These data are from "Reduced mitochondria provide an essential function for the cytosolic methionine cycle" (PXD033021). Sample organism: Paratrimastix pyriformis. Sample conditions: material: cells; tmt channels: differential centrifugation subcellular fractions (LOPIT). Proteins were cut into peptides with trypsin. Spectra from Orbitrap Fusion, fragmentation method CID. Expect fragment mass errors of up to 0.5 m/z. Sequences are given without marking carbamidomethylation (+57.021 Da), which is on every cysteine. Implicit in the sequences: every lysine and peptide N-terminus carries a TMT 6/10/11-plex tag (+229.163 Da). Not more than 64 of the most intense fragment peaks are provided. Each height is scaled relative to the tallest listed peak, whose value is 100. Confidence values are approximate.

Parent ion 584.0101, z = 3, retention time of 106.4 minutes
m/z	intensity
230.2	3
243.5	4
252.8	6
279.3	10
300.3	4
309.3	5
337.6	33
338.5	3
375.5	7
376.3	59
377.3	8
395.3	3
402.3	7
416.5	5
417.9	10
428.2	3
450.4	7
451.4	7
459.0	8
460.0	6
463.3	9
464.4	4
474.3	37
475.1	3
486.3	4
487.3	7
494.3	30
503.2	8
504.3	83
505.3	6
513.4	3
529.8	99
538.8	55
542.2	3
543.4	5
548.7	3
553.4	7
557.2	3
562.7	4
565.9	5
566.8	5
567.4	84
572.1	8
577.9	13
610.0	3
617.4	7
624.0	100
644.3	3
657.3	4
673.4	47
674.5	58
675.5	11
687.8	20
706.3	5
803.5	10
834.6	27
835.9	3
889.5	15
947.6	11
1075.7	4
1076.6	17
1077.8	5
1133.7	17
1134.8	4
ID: VVDYQIEGLQK, probability 99%
Modified residues: only the fixed ones
Intensity explained: 72%
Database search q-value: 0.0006
Protein: Ribosome biogenesis protein NOP53 (PAPYR_3600, A0ABQ8UM05)
Location: 362-372
Species: Paratrimastix pyriformis
Observed mass: 1749.008 Da
Specificity: one end was not made by the enzyme
Explained peaks: y2^2 (252.8) | y3^2 (309.3) | y1 (376.3) | y1 13C (377.3) | y5^2 (402.3) | b5^2 (417.9) | y6^2 (459.0) | b6^2 (474.3) | y2-H2O (486.3) | y2 (504.3) | y2 13C (505.3) | b7-H2O^2 (529.8) | b7^2 (538.8) | b3 (543.4) | b8^2 (567.4) | y3 (617.4) | b9^2 (624.0) | y4 (674.5) | y4 13C (675.5) | b10^2 (687.8) | y5 (803.5) | b5 (834.6) | b6 (947.6) | b7 (1076.6) | b7 13C (1077.8) | b8 (1133.7) | b8 13C (1134.8)